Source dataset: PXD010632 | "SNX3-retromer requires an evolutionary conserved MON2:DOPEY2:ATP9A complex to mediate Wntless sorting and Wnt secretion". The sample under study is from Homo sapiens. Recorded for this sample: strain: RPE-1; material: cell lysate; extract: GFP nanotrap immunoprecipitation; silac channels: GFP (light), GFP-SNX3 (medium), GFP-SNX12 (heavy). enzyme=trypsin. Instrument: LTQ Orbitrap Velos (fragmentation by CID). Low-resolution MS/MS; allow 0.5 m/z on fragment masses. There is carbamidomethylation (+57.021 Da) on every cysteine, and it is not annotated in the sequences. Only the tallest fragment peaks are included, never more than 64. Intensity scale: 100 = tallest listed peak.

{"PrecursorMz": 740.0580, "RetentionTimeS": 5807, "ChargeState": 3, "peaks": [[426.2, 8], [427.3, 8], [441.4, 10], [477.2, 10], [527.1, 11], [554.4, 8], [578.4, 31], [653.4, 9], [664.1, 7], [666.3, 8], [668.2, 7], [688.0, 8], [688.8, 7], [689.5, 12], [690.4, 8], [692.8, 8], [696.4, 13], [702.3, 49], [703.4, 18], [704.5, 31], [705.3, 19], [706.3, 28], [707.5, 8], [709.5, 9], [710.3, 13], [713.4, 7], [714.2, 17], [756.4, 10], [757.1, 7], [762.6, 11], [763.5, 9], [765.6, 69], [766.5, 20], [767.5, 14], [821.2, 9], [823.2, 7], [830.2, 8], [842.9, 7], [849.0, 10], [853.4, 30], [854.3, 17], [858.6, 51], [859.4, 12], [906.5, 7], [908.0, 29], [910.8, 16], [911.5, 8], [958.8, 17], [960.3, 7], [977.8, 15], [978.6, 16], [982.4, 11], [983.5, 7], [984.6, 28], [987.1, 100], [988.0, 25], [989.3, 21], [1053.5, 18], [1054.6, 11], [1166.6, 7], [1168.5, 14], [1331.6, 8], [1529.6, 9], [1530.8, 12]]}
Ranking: {"LK[+4.0251]GTVGEPTYDAEFQHFLR[+6.0201]": 0.99}
Molecular formula: C95[13C]6H146[2H]4N26O30
Calculated monoisotopic mass: 2217.1464 Da
Precursor error: +2.6 ppm
Cleavages seen: 14 of 18
Neutral mass: 2217.152 Da
Stretches of unproven order: P8-T9, H16-R19
What each peak is:
y4	578.4
y10++	666.3
b7	689.5
y18+++	702.3
y5	706.3
y5 isotope	707.5
y12++	765.6
b15++ or y13-H2O++	821.2
y13++	830.2
y6	853.4
y6 isotope	854.3
y14++	858.6
y15++	908.0
y16++	958.8
y7	982.4
y7 isotope	983.5
y17++	987.1
y8	1053.5
y8 isotope	1054.6
y9	1168.5
y10	1331.6
y12	1529.6